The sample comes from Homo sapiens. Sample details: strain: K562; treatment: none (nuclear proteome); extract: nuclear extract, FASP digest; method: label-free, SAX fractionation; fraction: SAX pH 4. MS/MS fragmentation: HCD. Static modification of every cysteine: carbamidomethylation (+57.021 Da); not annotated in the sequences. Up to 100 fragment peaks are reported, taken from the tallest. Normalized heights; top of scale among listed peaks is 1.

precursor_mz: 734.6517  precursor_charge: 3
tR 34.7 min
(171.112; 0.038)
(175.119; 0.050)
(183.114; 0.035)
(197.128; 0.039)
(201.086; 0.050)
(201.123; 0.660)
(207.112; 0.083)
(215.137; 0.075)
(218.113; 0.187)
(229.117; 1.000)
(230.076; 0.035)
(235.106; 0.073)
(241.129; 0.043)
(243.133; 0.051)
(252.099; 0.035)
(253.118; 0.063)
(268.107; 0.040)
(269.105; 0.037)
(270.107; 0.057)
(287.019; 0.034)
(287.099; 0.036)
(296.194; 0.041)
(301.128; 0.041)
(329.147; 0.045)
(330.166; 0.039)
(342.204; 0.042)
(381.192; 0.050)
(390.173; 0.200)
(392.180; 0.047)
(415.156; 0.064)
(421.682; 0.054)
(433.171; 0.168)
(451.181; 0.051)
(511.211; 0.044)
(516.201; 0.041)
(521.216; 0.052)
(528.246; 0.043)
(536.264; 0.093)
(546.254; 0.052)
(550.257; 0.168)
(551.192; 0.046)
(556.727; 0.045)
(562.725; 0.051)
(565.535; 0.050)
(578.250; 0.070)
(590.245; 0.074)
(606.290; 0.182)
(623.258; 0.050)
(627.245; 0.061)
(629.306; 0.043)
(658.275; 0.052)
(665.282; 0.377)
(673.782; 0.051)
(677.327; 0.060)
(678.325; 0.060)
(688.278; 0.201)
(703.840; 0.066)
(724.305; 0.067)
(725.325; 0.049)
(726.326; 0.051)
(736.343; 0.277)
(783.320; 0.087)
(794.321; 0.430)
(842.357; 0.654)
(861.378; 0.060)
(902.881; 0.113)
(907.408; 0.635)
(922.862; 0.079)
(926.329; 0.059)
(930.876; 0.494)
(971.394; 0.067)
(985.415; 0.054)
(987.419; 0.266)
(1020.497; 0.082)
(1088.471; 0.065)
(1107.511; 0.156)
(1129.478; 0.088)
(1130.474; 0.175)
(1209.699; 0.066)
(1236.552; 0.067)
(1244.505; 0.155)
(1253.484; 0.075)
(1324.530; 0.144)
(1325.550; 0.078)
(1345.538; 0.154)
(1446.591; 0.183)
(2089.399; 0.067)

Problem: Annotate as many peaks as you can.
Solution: 171.11 = internal IG, 201.12 = a2, 215.14 = internal EI-CO, 229.12 = b2, 230.08 = internal GGD, 235.11 = y2-H2O, 243.13 = internal EI, 253.12 = y2, 269.11 = internal HM, 287.10 = internal GGDG, 301.13 = internal HY, 342.20 = b3, 390.17 = y3, 421.68 = y7 2+, 521.22 = y4, 590.25 = internal PSHMH, 658.28 = y5, 842.36 = y7, 930.88 = y18 2+, 971.39 = y8, 987.42 = y19 2+, 1129.48 = y10, 1130.47 = b12, 1244.51 = y11, 1345.54 = y12, 1446.59 = y13

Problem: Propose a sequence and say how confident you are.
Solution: VEIGGDGQTTDGTEPSHMHYA 99%

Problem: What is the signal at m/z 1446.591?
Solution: The ion y13 gives the peak at m/z 1446.591; it corresponds to the last 13 residues (TTDGTEPSHMHYA), charge 1+.

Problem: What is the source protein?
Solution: Galactocerebrosidase (GALC, P54803), residues 100 to 120.

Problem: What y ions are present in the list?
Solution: y2, y3, y4, y5, y7, y8, y10, y11, y12, y13, y18 and y19.

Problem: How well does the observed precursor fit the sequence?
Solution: That is an error of +0.1 ppm, since the calculated m/z is 734.6517.